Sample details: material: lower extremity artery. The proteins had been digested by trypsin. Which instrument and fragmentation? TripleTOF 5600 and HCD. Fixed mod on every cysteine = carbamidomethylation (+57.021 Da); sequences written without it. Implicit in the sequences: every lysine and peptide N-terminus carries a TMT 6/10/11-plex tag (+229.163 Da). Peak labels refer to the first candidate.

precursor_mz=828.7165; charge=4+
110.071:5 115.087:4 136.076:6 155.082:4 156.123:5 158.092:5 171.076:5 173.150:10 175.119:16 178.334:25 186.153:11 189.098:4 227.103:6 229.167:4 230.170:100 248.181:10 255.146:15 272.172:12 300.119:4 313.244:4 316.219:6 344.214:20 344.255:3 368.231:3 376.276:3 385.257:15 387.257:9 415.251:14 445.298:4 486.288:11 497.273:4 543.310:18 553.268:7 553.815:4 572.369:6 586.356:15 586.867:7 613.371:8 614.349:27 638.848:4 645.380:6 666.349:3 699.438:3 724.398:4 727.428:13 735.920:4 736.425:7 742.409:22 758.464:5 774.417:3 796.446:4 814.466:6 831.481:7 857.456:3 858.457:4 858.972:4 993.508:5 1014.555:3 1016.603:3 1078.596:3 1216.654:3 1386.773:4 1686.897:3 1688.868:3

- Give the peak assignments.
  {"y1 +R": 175.119, "y2 +P": 272.172, "y3 +L": 385.257, "y5 +VE": 613.371, "y6 +E": 742.409, "y10": 1386.773, "b1 +N": 344.214, "b2 +A": 415.251, "b3 +A": 486.288, "b4 +G": 543.310, "b5 +A": 614.349, "b6 +I": 727.428, "b7 +S": 814.466, "b11^2": 735.920, "y1-NH3": 158.092, "y2-NH3": 255.146, "y3-NH3": 368.231, "y4-NH3": 497.273, "y6-H2O": 724.398, "b7-H2O": 796.446, "a1": 316.219, "a2": 387.257, "a6": 699.438, "internal-GP": 155.082, "internal-PSD": 300.119, "internal-SK": 445.298, "internal-TAKD": 645.380, "cleaved tag": 230.170, "b11^2 13C": 736.425}

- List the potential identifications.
    NAAGAISKPSDSTGPITAKDEVELPR: high

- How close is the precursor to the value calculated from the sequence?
  The mass error is +0.8 ppm, as the calculated m/z is 828.7158.

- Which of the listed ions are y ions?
  y1, y2, y3, y5, y6 and y10.